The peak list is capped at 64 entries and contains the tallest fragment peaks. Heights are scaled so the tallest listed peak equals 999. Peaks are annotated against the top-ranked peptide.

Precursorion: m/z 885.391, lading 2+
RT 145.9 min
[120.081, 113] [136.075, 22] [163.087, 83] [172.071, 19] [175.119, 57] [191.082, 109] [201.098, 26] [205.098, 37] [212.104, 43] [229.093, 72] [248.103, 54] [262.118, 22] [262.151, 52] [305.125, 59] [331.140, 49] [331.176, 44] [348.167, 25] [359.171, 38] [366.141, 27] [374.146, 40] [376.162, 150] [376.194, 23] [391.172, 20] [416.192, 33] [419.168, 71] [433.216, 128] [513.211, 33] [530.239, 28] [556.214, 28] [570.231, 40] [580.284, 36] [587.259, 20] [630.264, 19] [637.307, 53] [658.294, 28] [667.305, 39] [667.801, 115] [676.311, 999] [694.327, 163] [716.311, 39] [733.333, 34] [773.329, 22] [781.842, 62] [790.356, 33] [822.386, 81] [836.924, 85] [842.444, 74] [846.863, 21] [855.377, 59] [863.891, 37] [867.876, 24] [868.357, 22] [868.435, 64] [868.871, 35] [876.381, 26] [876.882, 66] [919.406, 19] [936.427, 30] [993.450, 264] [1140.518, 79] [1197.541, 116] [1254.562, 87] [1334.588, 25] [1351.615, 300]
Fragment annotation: y14 2+ at 676.311, y14 at 1351.615, y10 at 993.450, y7 at 694.327, internal GFGN at 376.162, y4 at 433.216, y12 at 1197.541, y14-NH3 2+ at 667.801, immonium F at 120.081, b1 at 191.082, y13 at 1254.562, a1 at 163.087, y8 at 822.386, y11 at 1140.518, internal GGN at 229.093, b4 at 419.168, p-NH3 2+ at 876.882, y17-NH3 2+ at 781.842, b3 at 305.125, y1 at 175.119, b2 at 248.103, y6 at 637.307, y2 at 262.151, internal NP at 212.104, y14-H2O 2+ at 667.305, y3-NH3 at 359.171, internal GF at 205.098, y5 at 580.284, y15 2+ at 733.333, y4-NH3 at 416.192, y17 2+ at 790.356, y9 at 936.427, internal PGGFGN at 530.239, b6-NH3 at 556.214, p-H2O 2+ at 876.381, y14-NH3 at 1334.588, y3 at 376.194, internal GGF at 262.118, a4 at 391.172, b7 at 630.264, y9-NH3 at 919.406, internal GN at 172.071
Ranking:
1) [+43.0058]-FGGNPGGFGNQGGFGNSR | very strong, 99%
Protein: TAR DNA-binding protein 43 (TARDBP, Q13148) | Location: 276-293 | Measured neutral mass: 1768.767 Da

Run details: Sample from Homo sapiens. Enzyme: trypsin. Dissociation method: HCD.